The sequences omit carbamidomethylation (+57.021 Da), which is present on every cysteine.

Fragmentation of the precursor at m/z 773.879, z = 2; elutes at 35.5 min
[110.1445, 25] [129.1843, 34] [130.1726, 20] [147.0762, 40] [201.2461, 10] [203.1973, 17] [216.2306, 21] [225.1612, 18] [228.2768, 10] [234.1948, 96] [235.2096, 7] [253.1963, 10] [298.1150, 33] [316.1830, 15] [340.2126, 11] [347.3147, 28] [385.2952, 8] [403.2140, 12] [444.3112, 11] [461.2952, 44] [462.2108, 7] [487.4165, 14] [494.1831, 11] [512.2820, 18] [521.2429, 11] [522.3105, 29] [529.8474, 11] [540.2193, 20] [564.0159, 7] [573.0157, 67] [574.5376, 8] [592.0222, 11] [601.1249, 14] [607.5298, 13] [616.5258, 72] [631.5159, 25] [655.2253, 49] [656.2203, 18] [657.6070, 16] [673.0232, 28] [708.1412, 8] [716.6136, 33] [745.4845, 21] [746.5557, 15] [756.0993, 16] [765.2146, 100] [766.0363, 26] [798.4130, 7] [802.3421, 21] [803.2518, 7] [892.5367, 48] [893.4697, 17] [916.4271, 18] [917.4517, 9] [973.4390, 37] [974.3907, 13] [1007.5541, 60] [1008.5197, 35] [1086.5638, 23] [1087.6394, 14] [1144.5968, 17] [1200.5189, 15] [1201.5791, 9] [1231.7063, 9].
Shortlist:
- DSLSHDFNGLNLSK 60%
Observed mass: 1545.743 Da
Peak assignments:
[110.1445, 25][n/a] [129.1843, 34][n/a] [130.1726, 20][n/a] [147.0762, 40][n/a] [201.2461, 10][n/a] [203.1973, 17][n/a] [216.2306, 21][n/a] [225.1612, 18][n/a] [228.2768, 10][n/a] [234.1948, 96][n/a] [235.2096, 7][n/a] [253.1963, 10][n/a] [298.1150, 33][n/a] [316.1830, 15][n/a] [340.2126, 11][n/a] [347.3147, 28][n/a] [385.2952, 8][n/a] [403.2140, 12][n/a] [444.3112, 11][n/a] [461.2952, 44][n/a] [462.2108, 7][n/a] [487.4165, 14][n/a] [494.1831, 11][n/a] [512.2820, 18][n/a] [521.2429, 11][n/a] [522.3105, 29][n/a] [529.8474, 11][n/a] [540.2193, 20][n/a] [564.0159, 7][n/a] [573.0157, 67][n/a] [574.5376, 8][n/a] [592.0222, 11][n/a] [601.1249, 14][n/a] [607.5298, 13][n/a] [616.5258, 72][n/a] [631.5159, 25][n/a] [655.2253, 49][n/a] [656.2203, 18][n/a] [657.6070, 16][n/a] [673.0232, 28][n/a] [708.1412, 8][n/a] [716.6136, 33][n/a] [745.4845, 21][n/a] [746.5557, 15][n/a] [756.0993, 16][n/a] [765.2146, 100][n/a] [766.0363, 26][n/a] [798.4130, 7][n/a] [802.3421, 21][b7] [803.2518, 7][n/a] [892.5367, 48][n/a] [893.4697, 17][n/a] [916.4271, 18][n/a] [917.4517, 9][n/a] [973.4390, 37][n/a] [974.3907, 13][n/a] [1007.5541, 60][n/a] [1008.5197, 35][n/a] [1086.5638, 23][n/a] [1087.6394, 14][n/a] [1144.5968, 17][y10] [1200.5189, 15][b11] [1201.5791, 9][n/a] [1231.7063, 9][n/a].

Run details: Sample conditions: run type: standard. Peptide fragmentation: HCD. The sample consists of synthetic peptides.